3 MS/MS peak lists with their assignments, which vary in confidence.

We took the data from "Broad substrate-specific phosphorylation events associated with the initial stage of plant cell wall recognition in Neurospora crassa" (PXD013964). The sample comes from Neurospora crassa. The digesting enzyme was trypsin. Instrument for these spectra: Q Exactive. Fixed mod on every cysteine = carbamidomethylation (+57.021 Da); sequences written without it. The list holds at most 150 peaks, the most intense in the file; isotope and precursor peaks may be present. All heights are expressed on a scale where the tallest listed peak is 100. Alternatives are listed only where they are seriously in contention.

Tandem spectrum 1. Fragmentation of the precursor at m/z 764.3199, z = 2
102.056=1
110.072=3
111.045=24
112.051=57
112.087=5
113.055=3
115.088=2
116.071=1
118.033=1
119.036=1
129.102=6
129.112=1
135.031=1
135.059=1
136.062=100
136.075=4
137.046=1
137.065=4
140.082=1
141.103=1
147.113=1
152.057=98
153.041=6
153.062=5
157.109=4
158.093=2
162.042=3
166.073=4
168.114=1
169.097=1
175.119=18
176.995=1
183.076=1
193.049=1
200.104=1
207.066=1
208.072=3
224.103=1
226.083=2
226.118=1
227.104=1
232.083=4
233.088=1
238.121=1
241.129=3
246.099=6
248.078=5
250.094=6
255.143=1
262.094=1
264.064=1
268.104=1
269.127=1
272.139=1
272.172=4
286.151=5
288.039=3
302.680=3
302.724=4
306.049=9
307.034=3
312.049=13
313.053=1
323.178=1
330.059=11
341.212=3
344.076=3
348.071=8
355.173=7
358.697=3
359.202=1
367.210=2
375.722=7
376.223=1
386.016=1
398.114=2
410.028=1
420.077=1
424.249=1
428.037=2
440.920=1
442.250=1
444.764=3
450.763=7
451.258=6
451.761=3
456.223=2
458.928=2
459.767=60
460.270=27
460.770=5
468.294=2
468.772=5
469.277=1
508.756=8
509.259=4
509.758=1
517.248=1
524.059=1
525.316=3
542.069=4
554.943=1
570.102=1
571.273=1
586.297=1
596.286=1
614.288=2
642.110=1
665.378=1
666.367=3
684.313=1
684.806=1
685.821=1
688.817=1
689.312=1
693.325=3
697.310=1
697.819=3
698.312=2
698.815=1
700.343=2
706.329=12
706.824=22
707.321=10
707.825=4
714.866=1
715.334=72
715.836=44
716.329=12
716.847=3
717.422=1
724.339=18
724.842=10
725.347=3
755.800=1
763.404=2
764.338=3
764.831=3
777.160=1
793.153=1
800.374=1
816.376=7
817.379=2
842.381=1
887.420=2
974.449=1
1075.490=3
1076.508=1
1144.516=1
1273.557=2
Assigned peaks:
mz,ion
175.119,y1 +R
517.248,y5
816.376,y8 +PMA
887.420,y9 +A
974.449,y10 +S
1075.490,y11 +T
286.151,b2 +RE
157.109,y1-H2O
158.093,y1-NH3
272.139,y2-NH3
1144.516,y12-H3PO4
1273.557,y13-H3PO4
269.127,b2-NH3
355.173,b3-H3PO4
456.223,b4-H3PO4
614.288,b6-H3PO4
842.381,b8-H3PO4
129.112,a1
715.334,p-H3PO4 2+
755.800,p-NH3 2+
102.056,imm. E
112.087,imm. R-NH3
715.836,p-H3PO4 2+ isotope
817.379,y8 isotope
Putative peptide: RES(+79.97)TSAPMAGGNNR
Confidence: 0.95
Modifications: phosphorylation on S3 | Bonds covered: 7 of 13 | Measured neutral mass: 1526.625 Da | Stretches of unproven order: R1-E2, P7-A9, G10-N13

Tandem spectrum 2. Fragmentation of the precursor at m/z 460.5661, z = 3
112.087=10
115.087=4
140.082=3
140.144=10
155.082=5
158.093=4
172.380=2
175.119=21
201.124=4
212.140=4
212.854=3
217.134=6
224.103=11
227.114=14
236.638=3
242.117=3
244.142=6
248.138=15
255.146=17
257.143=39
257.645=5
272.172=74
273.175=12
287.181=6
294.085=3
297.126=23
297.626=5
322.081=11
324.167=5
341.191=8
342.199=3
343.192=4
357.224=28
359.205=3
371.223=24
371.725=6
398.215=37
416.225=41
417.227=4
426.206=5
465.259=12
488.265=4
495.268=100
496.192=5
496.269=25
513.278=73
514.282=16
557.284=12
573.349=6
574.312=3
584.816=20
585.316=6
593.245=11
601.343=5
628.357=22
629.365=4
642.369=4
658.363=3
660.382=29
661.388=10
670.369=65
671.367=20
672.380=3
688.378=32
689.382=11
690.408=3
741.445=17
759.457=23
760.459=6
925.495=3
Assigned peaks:
mz,ion
175.119,y1 +R
272.172,y2 +P
496.192,y4 +GS(+79.97)
593.245,y5 +P
297.126,y5 2+
201.124,b2 +IS
357.224,b3 +R
601.343,b5 +PF
688.378,b6 +S
158.093,y1-NH3
255.146,y2-NH3
341.191,y3-H3PO4
398.215,y4-H3PO4
495.268,y5-H3PO4
248.138,y5-H3PO4 2+
925.495,y9-H3PO4
584.816,y11-H3PO4 2+
670.369,b6-H2O
573.349,a5
660.382,a6
155.082,internal-PG
244.142,internal-SR
322.081,internal-PGS(+79.97)
488.265,internal-SRPF
112.087,imm. R-NH3
273.175,y2 isotope
297.626,y5 2+ isotope
496.269,y5-H3PO4 isotope
585.316,y11-H3PO4 2+ isotope
661.388,a6 isotope
671.367,b6-H2O isotope
689.382,b6 isotope
Putative peptide: ISRPFSVPGS(+79.97)PR
Confidence: 0.99
Modifications: phosphorylation on S10 | Bonds covered: 8 of 11 | Measured neutral mass: 1378.676 Da | Stretches of unproven order: I1-S2, P4-F5, G9-S10

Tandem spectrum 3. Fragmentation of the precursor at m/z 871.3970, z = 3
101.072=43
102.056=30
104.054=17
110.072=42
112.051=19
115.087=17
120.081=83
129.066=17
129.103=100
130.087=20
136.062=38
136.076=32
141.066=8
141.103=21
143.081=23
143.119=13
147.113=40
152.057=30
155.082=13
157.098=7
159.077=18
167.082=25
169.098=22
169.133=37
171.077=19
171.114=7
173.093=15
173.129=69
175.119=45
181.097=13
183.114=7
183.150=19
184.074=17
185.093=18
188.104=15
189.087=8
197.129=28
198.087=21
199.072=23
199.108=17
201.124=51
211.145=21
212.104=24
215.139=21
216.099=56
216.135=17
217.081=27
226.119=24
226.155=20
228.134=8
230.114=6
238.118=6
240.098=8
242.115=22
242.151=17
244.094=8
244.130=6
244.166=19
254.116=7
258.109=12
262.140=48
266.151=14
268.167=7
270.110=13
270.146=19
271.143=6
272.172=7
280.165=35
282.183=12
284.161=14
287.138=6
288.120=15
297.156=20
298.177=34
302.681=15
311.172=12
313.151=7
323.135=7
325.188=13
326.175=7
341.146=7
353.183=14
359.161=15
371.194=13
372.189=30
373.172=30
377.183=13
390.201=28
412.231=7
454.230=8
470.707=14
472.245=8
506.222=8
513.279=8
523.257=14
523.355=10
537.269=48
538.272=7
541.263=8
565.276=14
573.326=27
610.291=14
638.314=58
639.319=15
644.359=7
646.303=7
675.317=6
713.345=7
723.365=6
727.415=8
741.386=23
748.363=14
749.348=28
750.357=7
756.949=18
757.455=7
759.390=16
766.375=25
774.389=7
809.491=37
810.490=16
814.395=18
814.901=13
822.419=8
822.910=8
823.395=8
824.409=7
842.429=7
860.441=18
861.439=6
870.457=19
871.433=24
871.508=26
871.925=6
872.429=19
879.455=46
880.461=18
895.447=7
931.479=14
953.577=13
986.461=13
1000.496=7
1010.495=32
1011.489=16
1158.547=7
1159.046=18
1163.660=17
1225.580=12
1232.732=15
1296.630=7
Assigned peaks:
mz,ion
147.113,y1 +K
262.140,y2 +D
390.201,y3 +Q
537.269,y4 +F
638.314,y5 +T
766.375,y6 +Q
879.455,y7 +L
1010.495,y8 +M
1225.580,y10 +SQ
1296.630,y11 +A
201.124,b2 +SL
129.103,y1-H2O
130.087,y1-NH3
244.130,y2-H2O
372.189,y3-H2O
373.172,y3-NH3
748.363,y6-H2O
749.348,y6-NH3
183.114,b2-H2O
270.146,b3-H3PO4
371.194,b4-H3PO4
472.245,b5-H3PO4
646.303,b7-H3PO4
759.390,b8-H3PO4
860.441,b9-H3PO4
931.479,b10-H3PO4
173.129,a2
212.104,internal-AAS-H2O
230.114,internal-AAS
270.110,internal-ASE-H2O
287.138,internal-ASQ
288.120,internal-ASE
377.183,internal-QTF
101.072,imm. Q
102.056,imm. E
104.054,imm. M
120.081,imm. F
538.272,y4 isotope
639.319,y5 isotope
750.357,y6-NH3 isotope
861.439,b9-H3PO4 isotope
880.461,y7 isotope
Putative peptide: SLS(+79.97)TTSSITASEAASQMLQTFQDK
Confidence: 0.25
Alternative assignments: SLSTTSS(+79.97)ITASEAASQMLQTFQDK [0.20]; SLSTTSSITASEAAS(+79.97)QMLQTFQDK [0.15]; SLSTTS(+79.97)SITASEAASQMLQTFQDK [0.15]
Localization is not certain.
Measured neutral mass: 2611.169 Da